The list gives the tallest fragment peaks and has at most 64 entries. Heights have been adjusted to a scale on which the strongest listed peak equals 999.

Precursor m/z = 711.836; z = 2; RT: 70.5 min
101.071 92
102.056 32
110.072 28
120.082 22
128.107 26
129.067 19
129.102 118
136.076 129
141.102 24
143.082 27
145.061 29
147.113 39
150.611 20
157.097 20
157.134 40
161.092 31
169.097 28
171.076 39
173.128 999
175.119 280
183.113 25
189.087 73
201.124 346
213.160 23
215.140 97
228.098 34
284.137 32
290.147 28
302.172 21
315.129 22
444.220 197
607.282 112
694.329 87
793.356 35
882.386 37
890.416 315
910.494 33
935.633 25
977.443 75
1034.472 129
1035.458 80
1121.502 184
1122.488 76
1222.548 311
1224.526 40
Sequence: TVTSGSPWYGPDR 0.99
Molecular formula: C63H91N17O21 | Monoisotopic mass: 1421.6575 Da | Bond coverage: 10 of 12 | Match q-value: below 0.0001 | Precursor neutral mass: 1421.657 Da | Residues whose order the peaks leave open: T1-V2, G10-P11
Ions assigned: 136.08 = immonium Y | 145.06 = int. SG | 161.09 = int. TS-CO | 171.08 = int. TS-H2O | 173.13 = a2 | 175.12 = y1 | 183.11 = b2-H2O | 189.09 = int. TS | 201.12 = b2 | 284.14 = int. PW | 290.15 = y2 | 302.17 = b3 | 444.22 = y4 | 607.28 = y5 | 793.36 = y6 | 890.42 = y7 | 977.44 = y8 | 1034.47 = y9 | 1121.50 = y10 | 1222.55 = y11

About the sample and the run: Species: Glycine max. Sample details: material: leaf; setting: growth chamber, vermiculite; time: 28 days after planting. The digest was prepared with trypsin. The data come from Q Exactive HF.